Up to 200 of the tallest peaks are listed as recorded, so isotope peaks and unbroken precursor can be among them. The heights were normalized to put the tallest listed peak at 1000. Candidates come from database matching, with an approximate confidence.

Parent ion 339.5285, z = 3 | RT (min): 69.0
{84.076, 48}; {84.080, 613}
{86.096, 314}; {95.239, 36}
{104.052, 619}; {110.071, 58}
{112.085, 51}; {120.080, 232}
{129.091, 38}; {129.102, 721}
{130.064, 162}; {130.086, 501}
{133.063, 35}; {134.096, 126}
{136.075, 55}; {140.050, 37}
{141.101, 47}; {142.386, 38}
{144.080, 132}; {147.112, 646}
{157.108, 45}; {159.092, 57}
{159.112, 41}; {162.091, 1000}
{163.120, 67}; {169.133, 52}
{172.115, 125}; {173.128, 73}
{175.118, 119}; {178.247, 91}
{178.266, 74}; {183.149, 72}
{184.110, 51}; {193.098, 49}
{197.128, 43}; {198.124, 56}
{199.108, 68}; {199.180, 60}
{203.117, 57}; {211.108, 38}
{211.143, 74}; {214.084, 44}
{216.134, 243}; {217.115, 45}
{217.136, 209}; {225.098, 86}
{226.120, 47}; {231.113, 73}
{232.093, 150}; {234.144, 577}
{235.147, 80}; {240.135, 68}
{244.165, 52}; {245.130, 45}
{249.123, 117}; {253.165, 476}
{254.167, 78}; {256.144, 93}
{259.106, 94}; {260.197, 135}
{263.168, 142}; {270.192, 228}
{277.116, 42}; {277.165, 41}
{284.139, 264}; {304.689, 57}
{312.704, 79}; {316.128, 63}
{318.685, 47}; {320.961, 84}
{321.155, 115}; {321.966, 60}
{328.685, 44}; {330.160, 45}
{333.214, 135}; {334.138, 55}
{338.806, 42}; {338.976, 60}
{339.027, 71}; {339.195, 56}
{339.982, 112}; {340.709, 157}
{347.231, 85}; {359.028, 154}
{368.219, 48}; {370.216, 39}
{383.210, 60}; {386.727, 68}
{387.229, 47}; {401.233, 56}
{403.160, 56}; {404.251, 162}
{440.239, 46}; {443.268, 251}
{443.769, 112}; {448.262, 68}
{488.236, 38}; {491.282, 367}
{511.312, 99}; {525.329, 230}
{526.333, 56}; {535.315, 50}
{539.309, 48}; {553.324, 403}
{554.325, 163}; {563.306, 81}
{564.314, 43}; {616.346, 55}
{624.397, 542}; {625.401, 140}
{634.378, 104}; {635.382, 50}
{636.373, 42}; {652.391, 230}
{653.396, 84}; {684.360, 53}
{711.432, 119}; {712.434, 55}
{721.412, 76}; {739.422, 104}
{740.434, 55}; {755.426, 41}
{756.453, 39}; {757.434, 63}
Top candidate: MLRPWVSK
Match confidence: confident, 99%
Modified residues: none | Formula: C47H77N13O10S | Theoretical neutral mass: 1015.5637 Da | Precursor error: -0.0 ppm | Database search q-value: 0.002 | Residues whose order the peaks leave open: P4-W5
Peaks accounted for: 129.10 y1-H2O, 147.11 y1, 104.05 imm(M), 84.08 imm(K-NH3), 234.14 y2, 130.09 y1-NH3, 553.32 internal LRPW, 86.10 imm(L/I), 443.27 y7^2, 216.13 y2-H2O, 554.33 internal LRPW iso1, 333.21 y3, 443.77 y7^2 iso1, 235.15 y2 iso1, 386.73 y6^2, 383.21 b6-H2O^2, 159.09 imm(W), 401.23 b3, 616.35 y5, 684.36 b5, 112.09 imm(R-NH3), 539.31 internal RPWV, 387.23 y6^2 iso1, 440.24 internal RPW, 217.12 y2-NH3, 245.13 b2, 755.43 y6-NH3

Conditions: Yeast (Saccharomyces cerevisiae) strains expressing HA-tagged Tom40 or a Tom40-18 variant were compared with a pdr5-deletion strain carrying the empty p426-ADH vector, four replicates each. The design likely probes proteins associated with the mitochondrial outer membrane translocase Tom40. Conditions of this sample: organism: Saccharomyces cerevisiae. Proteolytic enzyme: trypsin. Fragmentation method: HCD.